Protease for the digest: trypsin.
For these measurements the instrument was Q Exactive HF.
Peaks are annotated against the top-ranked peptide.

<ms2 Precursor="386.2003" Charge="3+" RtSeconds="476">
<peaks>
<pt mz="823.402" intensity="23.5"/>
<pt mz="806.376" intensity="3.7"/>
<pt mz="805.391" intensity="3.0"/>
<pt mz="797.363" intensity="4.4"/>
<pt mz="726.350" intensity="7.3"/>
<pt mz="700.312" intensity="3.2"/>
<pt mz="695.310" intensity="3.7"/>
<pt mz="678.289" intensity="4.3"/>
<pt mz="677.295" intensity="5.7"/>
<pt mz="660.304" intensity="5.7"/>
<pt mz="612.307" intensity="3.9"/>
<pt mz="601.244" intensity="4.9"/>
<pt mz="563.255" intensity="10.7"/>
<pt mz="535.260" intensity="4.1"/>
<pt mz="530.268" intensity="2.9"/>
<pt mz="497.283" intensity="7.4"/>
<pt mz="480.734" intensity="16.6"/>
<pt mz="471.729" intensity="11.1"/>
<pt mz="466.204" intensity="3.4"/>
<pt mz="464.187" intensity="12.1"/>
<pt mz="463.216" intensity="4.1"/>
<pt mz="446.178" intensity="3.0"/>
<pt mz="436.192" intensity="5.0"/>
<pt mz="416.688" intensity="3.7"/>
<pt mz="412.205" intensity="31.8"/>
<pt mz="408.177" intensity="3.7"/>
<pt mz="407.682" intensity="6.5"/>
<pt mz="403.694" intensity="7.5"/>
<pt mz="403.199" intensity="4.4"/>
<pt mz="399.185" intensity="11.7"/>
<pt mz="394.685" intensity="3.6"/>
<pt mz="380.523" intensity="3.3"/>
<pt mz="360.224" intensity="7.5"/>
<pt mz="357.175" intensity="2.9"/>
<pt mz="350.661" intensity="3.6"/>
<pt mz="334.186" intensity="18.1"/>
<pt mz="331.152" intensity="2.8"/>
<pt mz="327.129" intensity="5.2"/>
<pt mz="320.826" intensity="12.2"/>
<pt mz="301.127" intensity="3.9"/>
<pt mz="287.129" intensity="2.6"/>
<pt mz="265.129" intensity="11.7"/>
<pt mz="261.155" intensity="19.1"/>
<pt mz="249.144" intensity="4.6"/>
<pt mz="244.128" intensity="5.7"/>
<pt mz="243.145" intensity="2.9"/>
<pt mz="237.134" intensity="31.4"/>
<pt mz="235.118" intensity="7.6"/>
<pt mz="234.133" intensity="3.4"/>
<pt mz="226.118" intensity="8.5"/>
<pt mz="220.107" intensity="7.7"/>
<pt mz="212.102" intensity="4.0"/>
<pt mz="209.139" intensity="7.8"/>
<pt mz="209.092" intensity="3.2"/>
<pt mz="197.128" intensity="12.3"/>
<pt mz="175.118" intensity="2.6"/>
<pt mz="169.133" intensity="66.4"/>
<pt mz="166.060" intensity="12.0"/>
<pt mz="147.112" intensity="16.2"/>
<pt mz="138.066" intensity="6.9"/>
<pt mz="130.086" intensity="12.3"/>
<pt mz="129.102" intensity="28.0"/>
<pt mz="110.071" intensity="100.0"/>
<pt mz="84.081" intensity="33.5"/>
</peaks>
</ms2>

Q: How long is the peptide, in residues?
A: 10 residues.

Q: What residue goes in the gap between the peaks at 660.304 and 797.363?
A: gap=137.059; residue=histidine (H); residue mass=137.059

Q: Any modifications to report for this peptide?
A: Modifications to report: none.

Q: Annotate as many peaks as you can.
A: 84.081 = imm(K-NH3); 110.071 = imm(H); 129.102 = y1-H2O; 130.086 = y1-NH3; 147.112 = y1; 169.133 = a2; 197.128 = b2; 209.139 = int(VH-CO); 212.102 = int(PN); 235.118 = int(HP); 237.134 = int(VH); 243.145 = y2-H2O; 244.128 = y2-NH3; 249.144 = y4++; 261.155 = y2; 320.826 = y8+++; 327.129 = int(PND); 334.186 = b3; 360.224 = y3; 380.523 = p-NH3+++; 399.185 = b7++; 403.199 = y7-H2O++; 403.694 = y7-NH3++; 412.205 = y7++; 464.187 = int(HPND); 466.204 = int(NDHV); 471.729 = y8-H2O++; 480.734 = y8++; 497.283 = y4; 530.268 = y9++; 563.255 = int(PNDHV); 612.307 = y5; 660.304 = b6; 677.295 = int(PNDHVN); 726.350 = y6; 797.363 = b7; 805.391 = y7-H2O; 806.376 = y7-NH3; 823.402 = y7

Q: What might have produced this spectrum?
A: PVHPNDHVNK
Estimated probability: 0.99